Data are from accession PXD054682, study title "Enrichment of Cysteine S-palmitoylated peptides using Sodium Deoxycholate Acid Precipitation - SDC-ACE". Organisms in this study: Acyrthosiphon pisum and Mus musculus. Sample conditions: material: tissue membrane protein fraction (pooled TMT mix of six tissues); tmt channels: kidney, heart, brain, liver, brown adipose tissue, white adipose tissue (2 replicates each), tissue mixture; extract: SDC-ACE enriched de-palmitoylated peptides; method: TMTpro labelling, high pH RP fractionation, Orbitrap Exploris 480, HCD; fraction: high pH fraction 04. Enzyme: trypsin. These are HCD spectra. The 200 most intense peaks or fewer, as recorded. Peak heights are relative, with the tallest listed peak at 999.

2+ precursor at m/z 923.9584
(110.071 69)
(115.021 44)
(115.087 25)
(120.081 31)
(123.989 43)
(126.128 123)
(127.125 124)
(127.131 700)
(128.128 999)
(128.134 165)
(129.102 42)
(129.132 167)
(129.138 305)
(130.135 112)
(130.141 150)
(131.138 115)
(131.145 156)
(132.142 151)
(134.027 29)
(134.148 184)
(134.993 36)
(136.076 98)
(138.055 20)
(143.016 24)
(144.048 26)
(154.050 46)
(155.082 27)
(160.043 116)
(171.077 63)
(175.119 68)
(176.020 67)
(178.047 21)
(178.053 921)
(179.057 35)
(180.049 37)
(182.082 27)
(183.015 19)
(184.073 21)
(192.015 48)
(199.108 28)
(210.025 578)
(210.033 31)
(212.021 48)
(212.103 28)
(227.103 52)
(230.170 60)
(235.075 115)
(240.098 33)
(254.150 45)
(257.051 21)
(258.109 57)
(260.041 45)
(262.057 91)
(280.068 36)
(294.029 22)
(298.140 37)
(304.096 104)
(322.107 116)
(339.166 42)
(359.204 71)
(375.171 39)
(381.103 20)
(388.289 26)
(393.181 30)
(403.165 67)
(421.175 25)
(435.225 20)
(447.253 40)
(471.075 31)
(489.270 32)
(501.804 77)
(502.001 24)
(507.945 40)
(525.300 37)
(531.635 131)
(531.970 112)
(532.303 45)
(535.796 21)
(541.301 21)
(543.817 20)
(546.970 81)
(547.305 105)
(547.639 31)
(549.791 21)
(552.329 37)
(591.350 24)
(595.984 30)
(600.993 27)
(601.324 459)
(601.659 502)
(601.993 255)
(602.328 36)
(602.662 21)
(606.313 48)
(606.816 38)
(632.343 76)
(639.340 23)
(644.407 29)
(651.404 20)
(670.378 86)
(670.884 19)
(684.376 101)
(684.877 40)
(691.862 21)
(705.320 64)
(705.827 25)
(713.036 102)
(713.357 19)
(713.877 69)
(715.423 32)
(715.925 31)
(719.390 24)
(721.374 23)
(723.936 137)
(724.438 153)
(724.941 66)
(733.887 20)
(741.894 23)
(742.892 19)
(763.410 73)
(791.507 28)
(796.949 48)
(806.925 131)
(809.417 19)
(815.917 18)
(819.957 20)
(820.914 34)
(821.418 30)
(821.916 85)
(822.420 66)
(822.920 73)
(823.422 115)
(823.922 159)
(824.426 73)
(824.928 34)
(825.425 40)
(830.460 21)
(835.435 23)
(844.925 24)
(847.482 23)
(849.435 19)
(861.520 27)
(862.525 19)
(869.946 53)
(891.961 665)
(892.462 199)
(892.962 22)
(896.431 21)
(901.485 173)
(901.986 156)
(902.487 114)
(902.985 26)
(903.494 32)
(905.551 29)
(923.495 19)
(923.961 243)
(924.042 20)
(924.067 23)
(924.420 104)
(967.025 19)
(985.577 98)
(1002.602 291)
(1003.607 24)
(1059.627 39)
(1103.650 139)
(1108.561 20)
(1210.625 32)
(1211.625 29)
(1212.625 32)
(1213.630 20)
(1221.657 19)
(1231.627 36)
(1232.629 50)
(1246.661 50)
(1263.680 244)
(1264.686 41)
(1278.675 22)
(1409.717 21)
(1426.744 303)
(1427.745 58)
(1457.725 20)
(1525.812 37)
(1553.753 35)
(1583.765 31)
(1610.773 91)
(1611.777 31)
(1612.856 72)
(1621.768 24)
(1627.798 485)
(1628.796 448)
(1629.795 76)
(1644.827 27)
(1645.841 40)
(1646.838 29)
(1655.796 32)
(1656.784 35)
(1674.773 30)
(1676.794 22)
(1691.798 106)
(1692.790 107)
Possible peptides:
1) SM[+15.9949]SVYC[+57.0215]TPNK[+304.2071]PSR | 99%
Molecular formula: C71[13C]7H128N20[15N]2O25S2
Species: Mus musculus
Precursor neutral mass: 1845.902 Da
Peak labels:
| m/z | ion |
|---|---|
| 175.12 | y1 |
| 359.20 | y3 |
| 791.51 | y4 |
| 905.55 | y5 |
| 1002.60 | y6 |
| 501.80 | y6²⁺ |
| 1103.65 | y7 |
| 552.33 | y7²⁺ |
| 1263.68 | y8 |
| 632.34 | y8²⁺ |
| 1426.74 | y9 |
| 713.88 | y9²⁺ |
| 1525.81 | y10 |
| 763.41 | y10²⁺ |
| 1612.86 | y11 |
| 806.93 | y11²⁺ |
| 235.08 | b2 |
| 322.11 | b3 |
| 421.18 | b4 |
| 985.58 | y6-NH3 |
| 543.82 | y7-NH3²⁺ |
| 1246.66 | y8-NH3 |
| 1409.72 | y9-NH3 |
| 171.08 | b2-CH4SO |
| 258.11 | b3-CH4SO |
| 304.10 | b3-H2O |
| 403.17 | b4-H2O |
| 393.18 | a4 |
| 891.96 | p-CH4SO²⁺ |
| 923.96 | p²⁺ |
| 644.41 | internal PNK[+304.2071] |
| 136.08 | imm Y |
| 126.13 | reporter ion |
| 127.13 | reporter ion |
| 127.13 | reporter ion |
| 128.13 | reporter ion |
| 128.13 | reporter ion |
| 129.13 | reporter ion |
| 129.14 | reporter ion |
| 130.14 | reporter ion |
| 130.14 | reporter ion |
| 131.14 | reporter ion |
| 131.15 | reporter ion |
| 132.14 | reporter ion |
| 134.15 | reporter ion |
| 892.46 | p-CH4SO²⁺ M+1 |
| 892.96 | p-CH4SO²⁺ M+2 |
| 1003.61 | y6 M+1 |
| 1264.69 | y8 M+1 |
| 1427.75 | y9 M+1 |